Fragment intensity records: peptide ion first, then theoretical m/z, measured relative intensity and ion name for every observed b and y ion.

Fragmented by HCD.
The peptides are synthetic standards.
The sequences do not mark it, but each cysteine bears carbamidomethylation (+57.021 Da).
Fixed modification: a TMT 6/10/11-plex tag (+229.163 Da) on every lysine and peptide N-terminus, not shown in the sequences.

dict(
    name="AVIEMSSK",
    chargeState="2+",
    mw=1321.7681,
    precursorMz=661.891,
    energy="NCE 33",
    peaks=[
    (301.207,92,"b1"),
    (376.276,31,"y1"),
    (400.276,100,"b2"),
    (463.308,28,"y2"),
    (513.360,51,"b3"),
    (550.340,45,"y3"),
    (642.402,68,"b4"),
    (681.380,62,"y4"),
    (773.443,24,"b5"),
    (810.423,61,"y5"),
    (860.475,13,"b6"),
    (923.507,71,"y6"),
    (1022.575,44,"y7")
]
)

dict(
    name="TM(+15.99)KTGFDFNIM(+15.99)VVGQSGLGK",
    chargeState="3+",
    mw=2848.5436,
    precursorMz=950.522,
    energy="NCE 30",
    peaks=[
    (331.218,2,"b1"),
    (376.276,12,"y1"),
    (433.297,32,"y2"),
    (468.783,2,"b4(2+)"),
    (487.795,3,"y8(2+)"),
    (537.329,1,"y9(2+)"),
    (546.381,9,"y3"),
    (570.828,1,"b6(2+)"),
    (603.403,32,"y4"),
    (610.847,2,"y10(2+)"),
    (628.341,34,"b7(2+)"),
    (690.435,46,"y5"),
    (701.876,7,"b8(2+)"),
    (758.897,35,"b9(2+)"),
    (815.439,32,"b10(2+)"),
    (818.493,15,"y6"),
    (875.515,100,"y7"),
    (888.957,43,"b11(2+)"),
    (938.491,27,"b12(2+)"),
    (974.583,50,"y8"),
    (988.025,22,"b13(2+)"),
    (1016.536,8,"b14(2+)"),
    (1073.652,21,"y9"),
    (1080.565,5,"b15(2+)"),
    (1124.081,2,"b16(2+)"),
    (1140.649,2,"b6"),
    (1209.134,2,"b18(2+)"),
    (1220.687,12,"y10"),
    (1255.676,5,"b7"),
    (1333.771,2,"y11"),
    (1402.744,2,"b8"),
    (1516.787,3,"b9"),
    (1594.882,3,"y13"),
    (1629.871,3,"b10")
]
)

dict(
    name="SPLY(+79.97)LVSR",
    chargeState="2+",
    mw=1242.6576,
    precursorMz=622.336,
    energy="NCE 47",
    peaks=[
    (175.119,100,"y1"),
    (262.151,64,"y2"),
    (317.202,82,"b1"),
    (361.219,17,"y3"),
    (414.255,5,"b2"),
    (464.239,1,"y7(2+)"),
    (474.303,13,"y4"),
    (527.339,85,"b3"),
    (717.333,5,"y5"),
    (770.369,34,"b4"),
    (830.417,6,"y6"),
    (883.453,7,"b5"),
    (927.470,15,"y7")
]
)

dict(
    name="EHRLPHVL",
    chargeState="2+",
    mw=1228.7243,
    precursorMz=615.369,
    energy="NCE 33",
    peaks=[
    (231.170,7,"y2"),
    (359.213,26,"b1"),
    (368.229,7,"y3"),
    (465.282,23,"y4"),
    (496.272,5,"b2"),
    (500.288,100,"b6(2+)"),
    (549.822,87,"b7(2+)"),
    (578.366,6,"y5"),
    (652.373,10,"b3"),
    (734.467,5,"y6"),
    (765.457,15,"b4"),
    (871.526,25,"y7")
]
)

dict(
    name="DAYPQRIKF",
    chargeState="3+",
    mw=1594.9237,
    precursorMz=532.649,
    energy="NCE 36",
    peaks=[
    (166.086,4,"y1"),
    (345.197,24,"b1"),
    (396.768,2,"y4(2+)"),
    (416.234,41,"b2"),
    (480.759,17,"b6(2+)"),
    (509.324,14,"y6(2+)"),
    (523.344,40,"y2"),
    (537.301,3,"b7(2+)"),
    (579.298,100,"b3"),
    (590.856,7,"y7(2+)"),
    (626.374,67,"y8(2+)"),
    (636.428,29,"y3"),
    (676.350,2,"b4"),
    (792.529,1,"y4"),
    (804.409,7,"b5"),
    (1017.641,6,"y6"),
    (1073.594,1,"b7")
]
)

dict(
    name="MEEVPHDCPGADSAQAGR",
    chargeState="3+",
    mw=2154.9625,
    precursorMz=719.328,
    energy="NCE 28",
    peaks=[
    (175.119,3,"y1"),
    (232.140,3,"y2"),
    (303.178,2,"y3"),
    (361.211,3,"b1"),
    (431.236,3,"y4"),
    (465.225,21,"y10(2+)"),
    (476.742,27,"b6(2+)"),
    (490.253,5,"b2"),
    (502.273,3,"y5"),
    (534.255,62,"b7(2+)"),
    (545.241,10,"y11(2+)"),
    (589.305,24,"y6"),
    (614.270,100,"b8(2+)"),
    (619.296,26,"b3"),
    (662.797,6,"b9(2+)"),
    (671.284,6,"y13(2+)"),
    (691.308,9,"b10(2+)"),
    (704.332,15,"y7"),
    (718.364,81,"b4"),
    (719.810,41,"y14(2+)"),
    (726.826,10,"b11(2+)"),
    (769.344,9,"y15(2+)"),
    (775.369,5,"y8"),
    (784.340,20,"b12(2+)"),
    (815.417,2,"b5"),
    (827.856,2,"b13(2+)"),
    (832.391,14,"y9"),
    (833.866,2,"y16(2+)"),
    (863.374,3,"b14(2+)"),
    (898.387,1,"y17(2+)"),
    (927.403,3,"b15(2+)"),
    (929.444,78,"y10"),
    (952.476,6,"b6"),
    (962.922,2,"b16(2+)"),
    (991.433,2,"b17(2+)"),
    (1067.503,6,"b7"),
    (1089.474,24,"y11"),
    (1204.501,21,"y12"),
    (1227.534,2,"b8"),
    (1341.560,3,"y13"),
    (1438.613,2,"y14")
]
)